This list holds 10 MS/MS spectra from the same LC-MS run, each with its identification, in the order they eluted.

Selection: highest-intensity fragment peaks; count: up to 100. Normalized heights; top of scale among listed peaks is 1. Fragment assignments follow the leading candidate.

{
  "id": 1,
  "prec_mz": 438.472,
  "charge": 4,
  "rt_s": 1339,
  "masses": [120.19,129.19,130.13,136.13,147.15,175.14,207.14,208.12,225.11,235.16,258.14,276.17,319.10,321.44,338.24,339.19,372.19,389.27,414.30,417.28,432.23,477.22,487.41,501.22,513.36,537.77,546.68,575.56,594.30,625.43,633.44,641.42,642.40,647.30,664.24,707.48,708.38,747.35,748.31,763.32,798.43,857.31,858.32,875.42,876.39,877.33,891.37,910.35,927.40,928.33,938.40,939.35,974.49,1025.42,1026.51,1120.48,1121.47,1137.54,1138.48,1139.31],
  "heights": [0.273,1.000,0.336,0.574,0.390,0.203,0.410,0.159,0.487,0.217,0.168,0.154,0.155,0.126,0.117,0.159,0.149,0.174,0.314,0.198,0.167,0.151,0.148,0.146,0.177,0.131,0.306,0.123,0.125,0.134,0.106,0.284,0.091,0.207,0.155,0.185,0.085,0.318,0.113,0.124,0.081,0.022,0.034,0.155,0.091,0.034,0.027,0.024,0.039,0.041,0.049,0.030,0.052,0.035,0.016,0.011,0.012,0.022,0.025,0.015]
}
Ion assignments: 120.19 -> Imm-F, 129.19 -> y1-H2O+, 136.13 -> Imm-Y, 147.15 -> y1+, 258.14 -> y2-H2O+, 276.17 -> y2+, 338.24 -> b3+, 372.19 -> y3-NH3+, 389.27 -> y3+, 546.68 -> y13+++, 633.44 -> y5+, 707.48 -> y11++, 747.35 -> y6+, 748.31 -> y6+ isotope, 857.31 -> y7-H2O+, 875.42 -> y7+, 974.49 -> y8+, 1137.54 -> y9+
Putative peptide: LSHFEYVKNEDLEK
Certainty: 99%
Taxon: Homo sapiens | Observed mass: 1749.859 Da

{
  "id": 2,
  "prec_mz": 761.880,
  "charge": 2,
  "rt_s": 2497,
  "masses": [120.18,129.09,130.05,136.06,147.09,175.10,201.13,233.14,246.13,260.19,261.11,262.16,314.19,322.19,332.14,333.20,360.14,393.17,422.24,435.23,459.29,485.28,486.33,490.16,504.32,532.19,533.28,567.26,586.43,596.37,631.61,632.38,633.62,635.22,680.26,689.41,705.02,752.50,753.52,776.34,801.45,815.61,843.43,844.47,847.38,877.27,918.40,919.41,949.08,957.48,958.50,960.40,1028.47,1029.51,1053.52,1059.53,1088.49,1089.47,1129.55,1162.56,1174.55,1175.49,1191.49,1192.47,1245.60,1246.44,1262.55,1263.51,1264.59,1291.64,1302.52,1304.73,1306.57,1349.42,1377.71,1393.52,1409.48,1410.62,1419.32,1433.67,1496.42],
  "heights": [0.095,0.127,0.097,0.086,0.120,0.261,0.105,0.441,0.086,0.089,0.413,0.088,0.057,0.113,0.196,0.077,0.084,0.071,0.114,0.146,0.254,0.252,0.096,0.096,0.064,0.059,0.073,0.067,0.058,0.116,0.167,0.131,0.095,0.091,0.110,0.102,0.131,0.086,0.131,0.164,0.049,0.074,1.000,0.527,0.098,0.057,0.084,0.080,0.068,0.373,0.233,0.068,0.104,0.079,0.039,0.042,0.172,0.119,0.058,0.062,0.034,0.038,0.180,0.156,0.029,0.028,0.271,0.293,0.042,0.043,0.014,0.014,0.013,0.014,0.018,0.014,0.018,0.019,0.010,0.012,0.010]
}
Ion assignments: 120.18 -> Imm-F, 175.10 -> y1+, 233.14 -> a2+, 261.11 -> b2+, 314.19 -> b3-H2O+, 332.14 -> b3+, 360.14 -> y3+, 422.24 -> y8++, 435.23 -> b4+, 459.29 -> y4+, 596.37 -> y11++, 680.26 -> b6+, 843.43 -> y8+, 844.47 -> y8+ isotope, 957.48 -> y9+, 958.50 -> y9+ isotope, 1088.49 -> y10+, 1089.47 -> y10+ isotope, 1174.55 -> y11-NH3+, 1191.49 -> y11+, 1192.47 -> y11+ isotope, 1245.60 -> y12-NH3+, 1246.44 -> y12-NH3+ isotope, 1262.55 -> y12+
Putative peptide: LFACMNPATDVGKR
Certainty: 90%
Taxon: Homo sapiens | Observed mass: 1521.745 Da

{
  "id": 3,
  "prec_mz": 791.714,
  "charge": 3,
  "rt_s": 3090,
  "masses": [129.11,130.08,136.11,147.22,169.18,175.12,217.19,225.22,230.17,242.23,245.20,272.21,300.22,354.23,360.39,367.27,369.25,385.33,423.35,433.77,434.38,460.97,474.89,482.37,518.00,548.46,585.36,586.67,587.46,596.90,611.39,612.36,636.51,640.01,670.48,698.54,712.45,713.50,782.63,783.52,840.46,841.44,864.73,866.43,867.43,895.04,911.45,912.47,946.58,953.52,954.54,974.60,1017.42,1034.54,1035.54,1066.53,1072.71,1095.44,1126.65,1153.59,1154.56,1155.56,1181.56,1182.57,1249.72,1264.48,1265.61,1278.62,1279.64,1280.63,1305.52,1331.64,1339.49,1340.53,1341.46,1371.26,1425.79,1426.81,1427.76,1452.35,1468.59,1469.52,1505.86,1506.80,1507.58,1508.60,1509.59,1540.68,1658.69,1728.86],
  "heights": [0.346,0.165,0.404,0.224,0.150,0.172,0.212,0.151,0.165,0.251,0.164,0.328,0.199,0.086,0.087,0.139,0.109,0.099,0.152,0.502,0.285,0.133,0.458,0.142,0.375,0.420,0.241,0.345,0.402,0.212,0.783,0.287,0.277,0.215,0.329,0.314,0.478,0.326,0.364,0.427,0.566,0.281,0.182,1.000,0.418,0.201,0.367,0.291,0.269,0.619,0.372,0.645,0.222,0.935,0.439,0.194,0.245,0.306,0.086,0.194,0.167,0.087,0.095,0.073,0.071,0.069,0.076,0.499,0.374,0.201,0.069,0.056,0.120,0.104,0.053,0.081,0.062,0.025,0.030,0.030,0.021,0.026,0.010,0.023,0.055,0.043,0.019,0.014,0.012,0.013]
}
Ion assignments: 175.12 -> y1+, 230.17 -> b2+, 367.27 -> b3+, 385.33 -> y7++, 433.77 -> y8++, 474.89 -> b8++, 518.00 -> y10++, 548.46 -> b9++, 585.36 -> b5+, 596.90 -> b10++, 640.01 -> y12++, 670.48 -> b11++, 698.54 -> y6+, 866.43 -> y8+, 867.43 -> y8+ isotope, 895.04 -> y16++, 1017.42 -> y10-NH3+, 1034.54 -> y10+, 1035.54 -> y10+ isotope, 1072.71 -> y19++, 1095.44 -> b9+, 1181.56 -> y11+, 1182.57 -> y11+ isotope, 1278.62 -> y12+, 1279.64 -> y12+ isotope, 1339.49 -> b11+, 1340.53 -> b11+ isotope, 1425.79 -> y13+, 1426.81 -> y13+ isotope, 1507.58 -> b13+, 1508.60 -> b13+ isotope, 1658.69 -> b15-NH3+
Putative peptide: TQHCDPEHFPFPAPANAPLQR
Certainty: 90%
Taxon: Homo sapiens | Observed mass: 2372.120 Da

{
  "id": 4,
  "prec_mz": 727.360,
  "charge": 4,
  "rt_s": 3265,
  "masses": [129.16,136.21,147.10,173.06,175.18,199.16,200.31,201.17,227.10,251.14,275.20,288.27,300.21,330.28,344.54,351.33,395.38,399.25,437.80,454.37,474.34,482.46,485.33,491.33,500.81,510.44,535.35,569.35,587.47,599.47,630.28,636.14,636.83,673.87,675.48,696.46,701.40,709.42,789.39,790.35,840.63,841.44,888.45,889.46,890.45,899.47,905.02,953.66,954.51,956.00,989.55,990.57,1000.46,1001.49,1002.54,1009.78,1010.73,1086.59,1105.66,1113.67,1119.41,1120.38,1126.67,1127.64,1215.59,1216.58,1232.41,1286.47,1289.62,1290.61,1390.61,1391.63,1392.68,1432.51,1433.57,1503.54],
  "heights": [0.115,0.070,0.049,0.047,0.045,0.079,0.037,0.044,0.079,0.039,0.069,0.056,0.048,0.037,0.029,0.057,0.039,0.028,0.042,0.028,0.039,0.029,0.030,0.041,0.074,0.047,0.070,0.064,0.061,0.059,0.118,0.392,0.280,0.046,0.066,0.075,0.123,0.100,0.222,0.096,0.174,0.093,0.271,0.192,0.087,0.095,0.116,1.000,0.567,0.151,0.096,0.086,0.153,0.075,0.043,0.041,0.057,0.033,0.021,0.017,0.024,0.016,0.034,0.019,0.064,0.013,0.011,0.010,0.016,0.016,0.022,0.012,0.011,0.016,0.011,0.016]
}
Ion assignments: 129.16 -> y1-H2O+, 136.21 -> Imm-Y, 147.10 -> y1+, 275.20 -> y2+, 300.21 -> b3+, 399.25 -> b4+, 474.34 -> y4+, 569.35 -> b6+, 636.14 -> y17+++, 673.87 -> y18+++, 789.39 -> b8+, 790.35 -> b8+ isotope, 840.63 -> y15++, 888.45 -> b9+, 889.46 -> b9+ isotope, 905.02 -> y16++, 953.66 -> y17++, 989.55 -> y9+, 1126.67 -> y10+, 1127.64 -> y10+ isotope, 1390.61 -> y12+, 1391.63 -> y12+ isotope
Putative peptide: SPDVGLYGVIPECGETYHSDLAEAKKK
Certainty: 90%
Taxon: Homo sapiens | Observed mass: 2905.411 Da

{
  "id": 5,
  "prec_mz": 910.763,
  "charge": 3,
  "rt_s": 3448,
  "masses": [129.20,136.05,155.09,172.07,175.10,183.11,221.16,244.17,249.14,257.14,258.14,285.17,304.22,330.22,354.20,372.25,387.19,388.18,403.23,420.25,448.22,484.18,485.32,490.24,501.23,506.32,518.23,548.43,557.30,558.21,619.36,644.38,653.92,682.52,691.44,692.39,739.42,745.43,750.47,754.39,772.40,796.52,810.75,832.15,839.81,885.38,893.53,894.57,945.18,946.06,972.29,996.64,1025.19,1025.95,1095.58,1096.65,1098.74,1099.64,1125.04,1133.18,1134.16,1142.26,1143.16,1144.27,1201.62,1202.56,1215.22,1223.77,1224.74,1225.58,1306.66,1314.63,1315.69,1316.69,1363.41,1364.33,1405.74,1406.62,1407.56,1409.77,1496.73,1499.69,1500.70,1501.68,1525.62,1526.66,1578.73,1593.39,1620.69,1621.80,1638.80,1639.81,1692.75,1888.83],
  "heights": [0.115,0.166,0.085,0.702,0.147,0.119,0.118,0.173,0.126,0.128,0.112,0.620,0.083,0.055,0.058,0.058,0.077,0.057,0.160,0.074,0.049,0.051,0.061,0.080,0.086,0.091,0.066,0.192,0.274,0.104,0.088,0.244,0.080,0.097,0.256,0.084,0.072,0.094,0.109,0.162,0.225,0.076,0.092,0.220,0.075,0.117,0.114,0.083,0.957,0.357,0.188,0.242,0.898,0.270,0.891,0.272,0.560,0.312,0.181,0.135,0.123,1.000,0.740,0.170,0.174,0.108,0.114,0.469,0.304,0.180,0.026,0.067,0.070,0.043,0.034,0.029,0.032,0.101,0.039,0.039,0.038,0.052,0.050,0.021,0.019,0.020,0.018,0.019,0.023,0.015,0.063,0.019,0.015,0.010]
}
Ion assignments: 136.05 -> Imm-Y, 155.09 -> b2-NH3+, 172.07 -> b2+, 175.10 -> y1+, 257.14 -> a3+, 285.17 -> b3+, 420.25 -> a4+, 448.22 -> b4+, 506.32 -> y4+, 518.23 -> b5-NH3+, 682.52 -> b6+, 691.44 -> y6+, 692.39 -> y6+ isotope, 739.42 -> b7+, 750.47 -> y14++, 832.15 -> y15++, 893.53 -> y8+, 894.57 -> y8+ isotope, 945.18 -> y17++, 996.64 -> y18++, 1025.19 -> y19++, 1098.74 -> y20++, 1133.18 -> y21-H2O++, 1142.26 -> y21++, 1201.62 -> y11+, 1202.56 -> y11+ isotope, 1223.77 -> y22++, 1314.63 -> y12+, 1499.69 -> y14+, 1500.70 -> y14+ isotope, 1888.83 -> y17+
Putative peptide: GNLYSFGCPEYGQLGHNSDGKFIAR
Certainty: 90%
Taxon: Homo sapiens | Observed mass: 2729.267 Da

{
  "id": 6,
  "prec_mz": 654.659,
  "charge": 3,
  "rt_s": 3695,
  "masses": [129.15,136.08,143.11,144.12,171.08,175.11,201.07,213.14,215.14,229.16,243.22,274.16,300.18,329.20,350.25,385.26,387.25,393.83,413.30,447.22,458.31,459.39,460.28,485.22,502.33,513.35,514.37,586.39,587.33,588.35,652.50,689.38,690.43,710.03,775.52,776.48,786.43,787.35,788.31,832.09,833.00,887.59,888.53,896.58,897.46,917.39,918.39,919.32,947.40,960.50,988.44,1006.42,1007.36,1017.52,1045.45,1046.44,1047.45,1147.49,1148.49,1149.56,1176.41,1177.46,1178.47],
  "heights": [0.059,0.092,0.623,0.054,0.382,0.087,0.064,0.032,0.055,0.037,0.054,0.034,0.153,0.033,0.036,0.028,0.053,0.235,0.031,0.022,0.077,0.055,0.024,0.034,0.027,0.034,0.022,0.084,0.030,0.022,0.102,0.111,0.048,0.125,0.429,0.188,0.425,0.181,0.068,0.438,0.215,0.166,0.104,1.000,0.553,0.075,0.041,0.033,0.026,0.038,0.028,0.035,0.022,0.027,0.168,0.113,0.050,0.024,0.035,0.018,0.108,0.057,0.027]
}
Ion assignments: 143.11 -> a2+, 171.08 -> b2+, 175.11 -> y1+, 274.16 -> y2+, 300.18 -> b3+, 385.26 -> a4+, 387.25 -> y3+, 393.83 -> y7++, 413.30 -> b4+, 458.31 -> y4+, 586.39 -> y5+, 587.33 -> y5+ isotope, 652.50 -> y11++, 689.38 -> y6+, 690.43 -> y6+ isotope, 710.03 -> y12++, 775.52 -> y13++, 786.43 -> y7+, 787.35 -> y7+ isotope, 832.09 -> y14++, 887.59 -> y15-H2O++, 896.58 -> y15++, 917.39 -> y8+, 918.39 -> y8+ isotope, 1045.45 -> b9+, 1147.49 -> y10+, 1176.41 -> b10+, 1177.46 -> b10+ isotope
Putative peptide: AVELMDRTEMPCQALVR
Certainty: 90%
Taxon: Homo sapiens | Observed mass: 1960.955 Da

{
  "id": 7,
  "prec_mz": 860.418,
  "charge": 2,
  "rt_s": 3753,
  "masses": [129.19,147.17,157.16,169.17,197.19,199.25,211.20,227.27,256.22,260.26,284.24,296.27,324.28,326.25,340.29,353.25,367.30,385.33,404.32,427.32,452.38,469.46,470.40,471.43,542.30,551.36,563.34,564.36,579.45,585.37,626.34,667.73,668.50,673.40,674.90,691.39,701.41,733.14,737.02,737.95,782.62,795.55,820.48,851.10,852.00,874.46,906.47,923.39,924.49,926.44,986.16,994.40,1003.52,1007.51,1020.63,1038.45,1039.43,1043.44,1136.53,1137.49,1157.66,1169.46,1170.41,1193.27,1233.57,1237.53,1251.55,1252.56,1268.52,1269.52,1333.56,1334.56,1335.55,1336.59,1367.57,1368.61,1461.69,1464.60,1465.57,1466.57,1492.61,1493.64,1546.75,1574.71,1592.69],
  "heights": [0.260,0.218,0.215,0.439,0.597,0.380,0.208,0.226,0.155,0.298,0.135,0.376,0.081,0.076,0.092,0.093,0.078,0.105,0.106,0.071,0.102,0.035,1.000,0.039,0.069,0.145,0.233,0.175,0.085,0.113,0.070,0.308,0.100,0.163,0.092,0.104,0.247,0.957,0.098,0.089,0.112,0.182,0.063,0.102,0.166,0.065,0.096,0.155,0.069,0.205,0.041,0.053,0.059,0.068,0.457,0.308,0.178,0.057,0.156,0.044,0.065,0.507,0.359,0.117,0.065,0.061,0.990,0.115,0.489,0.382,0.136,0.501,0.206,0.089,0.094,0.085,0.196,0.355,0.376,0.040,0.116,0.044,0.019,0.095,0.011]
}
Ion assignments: 129.19 -> a2+ or y1-H2O+, 147.17 -> y1+, 157.16 -> b2+, 256.22 -> b3+, 353.25 -> b4+, 404.32 -> y3+, 452.38 -> b5+, 551.36 -> b6+, 585.37 -> y10++, 673.40 -> y6-H2O+, 691.39 -> y6+, 733.14 -> y13++, 782.62 -> y14++, 820.48 -> y7+, 906.47 -> y8-NH3+, 923.39 -> y8+, 924.49 -> y8+ isotope, 1038.45 -> y9+, 1039.43 -> y9+ isotope, 1169.46 -> y10+, 1170.41 -> y10+ isotope, 1251.55 -> y11-NH3+, 1252.56 -> y11-NH3+ isotope, 1268.52 -> y11+, 1269.52 -> y11+ isotope, 1367.57 -> y12+, 1368.61 -> y12+ isotope, 1464.60 -> y13+, 1465.57 -> y13+ isotope, 1546.75 -> y14-NH3+
Putative peptide: GVVPVVMDCESTVQEK
Certainty: 90%
Taxon: Homo sapiens | Observed mass: 1718.821 Da

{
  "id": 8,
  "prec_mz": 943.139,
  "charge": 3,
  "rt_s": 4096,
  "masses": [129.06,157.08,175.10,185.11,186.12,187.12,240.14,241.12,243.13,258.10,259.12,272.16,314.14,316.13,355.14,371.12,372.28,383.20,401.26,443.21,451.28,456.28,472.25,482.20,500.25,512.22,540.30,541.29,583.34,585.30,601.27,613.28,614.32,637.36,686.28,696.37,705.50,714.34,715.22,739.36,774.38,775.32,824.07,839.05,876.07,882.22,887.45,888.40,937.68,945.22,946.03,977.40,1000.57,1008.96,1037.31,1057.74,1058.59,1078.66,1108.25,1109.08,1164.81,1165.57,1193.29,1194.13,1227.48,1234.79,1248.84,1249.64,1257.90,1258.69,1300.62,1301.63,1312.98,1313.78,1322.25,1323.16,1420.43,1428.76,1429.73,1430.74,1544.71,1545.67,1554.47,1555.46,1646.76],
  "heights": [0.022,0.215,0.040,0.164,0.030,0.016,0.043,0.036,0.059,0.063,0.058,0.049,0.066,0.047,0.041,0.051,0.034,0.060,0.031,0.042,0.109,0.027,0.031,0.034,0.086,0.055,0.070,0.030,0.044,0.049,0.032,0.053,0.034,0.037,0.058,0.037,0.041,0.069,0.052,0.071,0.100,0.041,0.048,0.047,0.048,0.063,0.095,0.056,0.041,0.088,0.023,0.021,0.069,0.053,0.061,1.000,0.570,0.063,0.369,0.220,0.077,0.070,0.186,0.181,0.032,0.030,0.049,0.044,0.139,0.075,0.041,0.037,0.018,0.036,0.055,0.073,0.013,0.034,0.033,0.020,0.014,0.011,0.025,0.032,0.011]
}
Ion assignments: 157.08 -> a2+ or y1-H2O+, 175.10 -> y1+, 185.11 -> b2+, 314.14 -> b3+, 443.21 -> b4+, 451.28 -> y3+, 472.25 -> a5+, 482.20 -> b5-H2O+, 500.25 -> b5+, 585.30 -> a6+, 613.28 -> b6+, 637.36 -> y5+, 696.37 -> b7-H2O+, 714.34 -> b7+, 774.38 -> y6+, 775.32 -> y6+ isotope, 824.07 -> y13++, 887.45 -> y7+, 888.40 -> y7+ isotope, 945.22 -> y15++, 1000.57 -> y8+, 1008.96 -> y16++, 1057.74 -> y17++, 1108.25 -> y18++, 1164.81 -> y19++, 1193.29 -> y20++, 1257.90 -> y21++, 1300.62 -> y10+, 1301.63 -> y10+ isotope, 1322.25 -> y22++, 1428.76 -> y11+, 1429.73 -> y11+ isotope, 1646.76 -> y13+
Putative peptide: ALEEGLTPQEICDKYHIIHADIYR
Certainty: 90%
Taxon: Homo sapiens | Observed mass: 2826.395 Da

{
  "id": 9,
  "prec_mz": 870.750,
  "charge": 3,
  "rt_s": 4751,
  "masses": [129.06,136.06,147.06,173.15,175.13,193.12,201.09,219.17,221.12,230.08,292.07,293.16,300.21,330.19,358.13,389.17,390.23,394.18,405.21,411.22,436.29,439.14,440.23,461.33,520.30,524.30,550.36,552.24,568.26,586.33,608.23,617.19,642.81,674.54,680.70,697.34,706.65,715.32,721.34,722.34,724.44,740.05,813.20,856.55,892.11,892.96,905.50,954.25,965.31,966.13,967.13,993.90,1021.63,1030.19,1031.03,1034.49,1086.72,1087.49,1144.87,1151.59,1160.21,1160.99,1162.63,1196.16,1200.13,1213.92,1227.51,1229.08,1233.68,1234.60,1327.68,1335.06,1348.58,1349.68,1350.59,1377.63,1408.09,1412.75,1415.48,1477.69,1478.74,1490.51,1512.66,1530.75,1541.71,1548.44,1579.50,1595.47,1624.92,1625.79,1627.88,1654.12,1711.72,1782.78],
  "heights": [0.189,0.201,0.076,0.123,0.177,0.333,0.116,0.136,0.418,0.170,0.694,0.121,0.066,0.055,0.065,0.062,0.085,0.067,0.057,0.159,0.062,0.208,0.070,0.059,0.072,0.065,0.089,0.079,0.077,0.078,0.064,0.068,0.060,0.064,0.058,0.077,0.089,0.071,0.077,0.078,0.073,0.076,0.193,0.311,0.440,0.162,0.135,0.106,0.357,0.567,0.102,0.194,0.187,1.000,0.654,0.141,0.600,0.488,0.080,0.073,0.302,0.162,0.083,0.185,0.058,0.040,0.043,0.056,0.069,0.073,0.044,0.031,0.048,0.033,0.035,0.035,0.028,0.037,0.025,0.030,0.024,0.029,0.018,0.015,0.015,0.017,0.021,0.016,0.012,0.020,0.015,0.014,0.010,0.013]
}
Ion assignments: 136.06 -> Imm-Y, 175.13 -> y1+, 193.12 -> a2+, 221.12 -> b2+, 292.07 -> b3+, 411.22 -> a4+, 439.14 -> b4+, 440.23 -> b4+ isotope, 520.30 -> y4+, 524.30 -> a5+, 552.24 -> b5+, 617.19 -> y11++, 721.34 -> y6+, 813.20 -> y14++, 856.55 -> y15++, 892.11 -> y16++, 905.50 -> y8+, 965.31 -> y17++, 993.90 -> b18-NH3++ or b18-H2O++, 1030.19 -> y18++, 1034.49 -> y9+, 1086.72 -> y19++, 1160.21 -> y20++, 1162.63 -> y10+, 1233.68 -> y11+, 1348.58 -> y12+, 1349.68 -> y12+ isotope, 1377.63 -> b12+, 1477.69 -> y13+, 1478.74 -> y13+ isotope, 1711.72 -> y15+, 1782.78 -> y16+
Putative peptide: GYAFIEFASFEDAKEALNSCNKR
Certainty: 90%
Taxon: Homo sapiens | Observed mass: 2609.228 Da

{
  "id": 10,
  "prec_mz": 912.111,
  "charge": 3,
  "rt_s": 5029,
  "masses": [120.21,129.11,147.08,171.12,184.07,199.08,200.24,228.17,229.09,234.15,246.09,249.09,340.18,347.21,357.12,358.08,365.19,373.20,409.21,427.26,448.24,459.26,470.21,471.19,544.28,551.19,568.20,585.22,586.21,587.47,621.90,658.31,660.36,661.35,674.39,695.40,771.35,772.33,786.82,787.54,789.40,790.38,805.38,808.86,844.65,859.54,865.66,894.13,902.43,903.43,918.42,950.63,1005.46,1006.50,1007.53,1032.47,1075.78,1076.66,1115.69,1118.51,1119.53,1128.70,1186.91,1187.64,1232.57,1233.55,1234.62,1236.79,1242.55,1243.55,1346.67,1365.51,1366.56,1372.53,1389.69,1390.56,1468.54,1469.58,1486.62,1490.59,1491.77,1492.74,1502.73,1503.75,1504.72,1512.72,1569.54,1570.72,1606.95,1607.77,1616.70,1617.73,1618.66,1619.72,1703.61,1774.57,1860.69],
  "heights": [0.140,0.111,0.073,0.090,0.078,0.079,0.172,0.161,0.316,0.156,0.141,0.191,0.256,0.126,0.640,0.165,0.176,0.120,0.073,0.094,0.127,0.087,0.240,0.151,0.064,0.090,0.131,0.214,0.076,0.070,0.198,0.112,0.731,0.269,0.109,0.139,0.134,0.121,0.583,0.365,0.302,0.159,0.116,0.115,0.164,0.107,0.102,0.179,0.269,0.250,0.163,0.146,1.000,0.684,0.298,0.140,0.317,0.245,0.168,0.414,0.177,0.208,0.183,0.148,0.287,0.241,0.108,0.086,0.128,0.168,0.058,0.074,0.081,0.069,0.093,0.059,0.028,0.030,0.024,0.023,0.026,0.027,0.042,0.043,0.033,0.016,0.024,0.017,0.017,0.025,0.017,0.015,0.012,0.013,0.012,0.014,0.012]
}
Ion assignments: 129.11 -> y1-H2O+, 147.08 -> y1+, 229.09 -> b2+, 234.15 -> y2+, 340.18 -> b3-NH3+, 347.21 -> y3+, 357.12 -> b3+, 358.08 -> b3+ isotope, 448.24 -> y4+, 470.21 -> b4+, 568.20 -> b5-NH3+, 585.22 -> b5+, 586.21 -> b5+ isotope, 621.90 -> b11++, 660.36 -> y6+, 661.35 -> y6+ isotope, 695.40 -> b12++, 771.35 -> y7-H2O+, 787.54 -> y21-H2O+++, 789.40 -> y7+, 790.38 -> y7+ isotope, 808.86 -> b14++, 865.66 -> b15++, 902.43 -> y8+, 1005.46 -> y9+, 1006.50 -> y9+ isotope, 1075.78 -> y19++, 1118.51 -> y10+, 1119.53 -> y10+ isotope, 1232.57 -> y11+, 1233.55 -> y11+ isotope, 1242.55 -> b11+, 1372.53 -> b12-NH3+, 1389.69 -> b12+, 1390.56 -> b12+ isotope, 1492.74 -> y13+, 1502.73 -> b13+, 1503.75 -> b13+ isotope, 1607.77 -> y14+, 1616.70 -> b14+, 1617.73 -> b14+ isotope
Putative peptide: NNQLDPTSKEDFLNICIEPDTISK
Certainty: 90%
Taxon: Homo sapiens | Observed mass: 2733.311 Da

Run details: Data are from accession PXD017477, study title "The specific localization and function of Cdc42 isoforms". Sample species: Homo sapiens. Sample conditions: strain: HEK; material: cell lysate; extract: GFP-Trap immunoprecipitation, on-bead trypsin/LysC digest; time: 2 days after transfection. Peptides were produced with trypsin as the protease. The instrument was Orbitrap Fusion, and the fragmentation method was HCD. The fragment scans are low resolution (about ±0.5 m/z).